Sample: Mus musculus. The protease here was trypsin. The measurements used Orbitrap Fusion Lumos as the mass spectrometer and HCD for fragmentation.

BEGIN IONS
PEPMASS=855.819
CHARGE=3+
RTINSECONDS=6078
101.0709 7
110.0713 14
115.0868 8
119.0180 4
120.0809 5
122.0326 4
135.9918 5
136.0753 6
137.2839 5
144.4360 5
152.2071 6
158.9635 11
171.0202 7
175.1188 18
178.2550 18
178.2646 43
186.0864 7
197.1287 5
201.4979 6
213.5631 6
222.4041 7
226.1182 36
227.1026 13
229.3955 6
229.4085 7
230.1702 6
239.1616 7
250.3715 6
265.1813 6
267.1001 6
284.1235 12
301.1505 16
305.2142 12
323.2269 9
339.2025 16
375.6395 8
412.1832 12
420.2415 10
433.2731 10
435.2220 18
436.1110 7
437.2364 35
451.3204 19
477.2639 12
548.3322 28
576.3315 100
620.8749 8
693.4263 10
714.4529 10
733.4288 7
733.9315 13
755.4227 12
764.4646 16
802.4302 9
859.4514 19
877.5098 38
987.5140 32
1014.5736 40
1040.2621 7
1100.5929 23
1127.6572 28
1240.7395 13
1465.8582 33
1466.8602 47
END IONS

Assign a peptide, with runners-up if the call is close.
[TMTpro]-DGVPEGQLPQILHYELLAIR (confidence 99%)

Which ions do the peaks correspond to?
y1 175.1188; y6 714.4529; y7 877.5098; y8 1014.5736; y9 1127.6572; y10 1240.7395; y10^2+ 620.8749; y12 1465.8582; y12^2+ 733.4288; b1 420.2415; b2 477.2639; b3 576.3315; b5 802.4302; b6 859.4514; b7 987.5140; b8 1100.5929; a3 548.3322; internal-GQ 186.0864; internal-VP 197.1287; internal-PQ 226.1182; internal-PE 227.1026; internal-PEG 284.1235; internal-QLP 339.2025; internal-PEGQ 412.1832; imm(Q) 101.0709; imm(H) 110.0713; imm(Y) 136.0753; tag ion 305.2142; y12^2+ iso1 733.9315; y12 iso1 1466.8602

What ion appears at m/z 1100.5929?
m/z 1100.5929 is assigned as b8, that is, the first 8 residues (DGVPEGQL), charge 1+.

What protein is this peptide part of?
Protein argonaute-1 (Ago1, Q8CJG1), residues 667 to 686.

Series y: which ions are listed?
y1, y6, y7, y8, y9, y10 and y12.

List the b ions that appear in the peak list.
b1, b2, b3, b5, b6, b7 and b8.